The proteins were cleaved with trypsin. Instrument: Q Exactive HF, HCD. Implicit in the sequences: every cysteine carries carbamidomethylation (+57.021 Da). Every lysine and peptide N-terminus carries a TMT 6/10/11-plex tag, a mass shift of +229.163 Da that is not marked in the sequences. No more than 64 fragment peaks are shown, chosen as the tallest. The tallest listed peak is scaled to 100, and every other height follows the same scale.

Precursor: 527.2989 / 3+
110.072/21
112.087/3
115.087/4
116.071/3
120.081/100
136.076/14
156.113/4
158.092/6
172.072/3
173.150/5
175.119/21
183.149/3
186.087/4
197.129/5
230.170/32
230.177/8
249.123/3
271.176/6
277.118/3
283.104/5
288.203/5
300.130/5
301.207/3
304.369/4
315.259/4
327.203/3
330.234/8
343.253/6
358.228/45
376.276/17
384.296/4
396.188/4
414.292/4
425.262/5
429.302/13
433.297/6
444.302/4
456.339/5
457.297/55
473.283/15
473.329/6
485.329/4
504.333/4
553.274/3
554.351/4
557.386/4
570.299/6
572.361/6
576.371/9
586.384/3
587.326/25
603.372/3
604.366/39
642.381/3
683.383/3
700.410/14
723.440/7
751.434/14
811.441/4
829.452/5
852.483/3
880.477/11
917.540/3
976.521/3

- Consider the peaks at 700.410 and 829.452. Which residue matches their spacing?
  The gap comes to 129.042. The residue that fits is glutamate (E), residue mass 129.043.

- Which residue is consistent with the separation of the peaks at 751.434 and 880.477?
  The distance between the peaks is 129.043, which fits the residue mass of glutamate (E), 129.043.

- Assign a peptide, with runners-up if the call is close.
  - QVFFELNGQLR (99%)

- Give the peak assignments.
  [(112.087, "imm R-NH3"), (120.081, "imm F"), (158.092, "y1-NH3+"), (172.072, "internal-NG"), (175.119, "y1+"), (186.087, "internal-GQ"), (230.170, "tag ion"), (249.123, "internal-FE-CO"), (271.176, "y2-NH3+"), (277.118, "internal-FE"), (288.203, "y2+"), (300.130, "internal-NGQ"), (330.234, "a1+"), (358.228, "b1+"), (429.302, "a2+"), (457.297, "b2+"), (473.283, "y4+"), (570.299, "y5-NH3+"), (576.371, "a3+"), (587.326, "y5+"), (604.366, "b3+"), (683.383, "y6-NH3+"), (700.410, "y6+"), (723.440, "a4+"), (751.434, "b4+"), (811.441, "y7-H2O+"), (829.452, "y7+"), (852.483, "a5+"), (880.477, "b5+"), (976.521, "y8+")]

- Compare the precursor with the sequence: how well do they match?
  The calculated m/z equals 527.2980; accordingly, the error equals +1.7 ppm.

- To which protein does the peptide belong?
  Pyruvate carboxylase, mitochondrial (PC, P11498), residues 1075 to 1085.

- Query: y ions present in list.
  y1, y2, y4, y5, y6, y7 and y8.